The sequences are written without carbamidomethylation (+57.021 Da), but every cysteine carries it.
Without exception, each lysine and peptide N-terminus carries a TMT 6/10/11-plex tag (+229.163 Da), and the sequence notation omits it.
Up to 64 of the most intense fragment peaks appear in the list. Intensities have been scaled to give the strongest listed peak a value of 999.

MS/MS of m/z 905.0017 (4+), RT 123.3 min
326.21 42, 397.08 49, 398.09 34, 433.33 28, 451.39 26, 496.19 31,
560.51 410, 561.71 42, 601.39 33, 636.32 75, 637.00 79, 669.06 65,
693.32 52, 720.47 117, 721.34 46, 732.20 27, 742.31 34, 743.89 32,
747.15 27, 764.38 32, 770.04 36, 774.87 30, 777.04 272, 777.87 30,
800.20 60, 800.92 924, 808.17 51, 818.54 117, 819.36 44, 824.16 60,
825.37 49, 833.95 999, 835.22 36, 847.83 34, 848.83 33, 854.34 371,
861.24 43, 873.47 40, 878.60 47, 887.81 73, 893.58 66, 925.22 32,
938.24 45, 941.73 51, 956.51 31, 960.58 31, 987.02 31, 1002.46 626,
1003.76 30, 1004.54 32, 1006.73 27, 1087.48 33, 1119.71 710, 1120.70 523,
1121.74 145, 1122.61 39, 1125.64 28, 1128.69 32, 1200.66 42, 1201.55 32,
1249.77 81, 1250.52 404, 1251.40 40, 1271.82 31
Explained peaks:
854.34,y7
1119.71,y10 +PPA
560.51,y10(2+)
720.47,b13(2+)
818.54,b15(2+) +PV
1002.46,b19(2+)
1249.77,b24(2+) or y25-18(2+)
1120.70,y10 iso1
First choice: ATHPTPVAPVAPAPVAPAQPEVAVPPAGQFAYLR, fairly confident, 90%
Molecular formula: C166[13C]4H263N42[15N]O44; Theoretical neutral mass: 3615.9769 Da; Precursor mass error: +0.2 ppm; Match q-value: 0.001; Organism: Paratrimastix pyriformis; Observed mass: 3615.978 Da; Order not fixed by the main ion series: A1-A13, P14-V15, A16-Q19, P20-V24, P25-A27, G28-R34

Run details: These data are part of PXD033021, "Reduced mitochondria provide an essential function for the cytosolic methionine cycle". The origin of the sample is Paratrimastix pyriformis. Recorded for this sample: material: cells; tmt channels: differential centrifugation subcellular fractions (LOPIT). Peptides were generated by digestion with trypsin. Acquisition details: instrument Orbitrap Fusion, fragmentation CID. The fragment scans are low resolution (about ±0.5 m/z).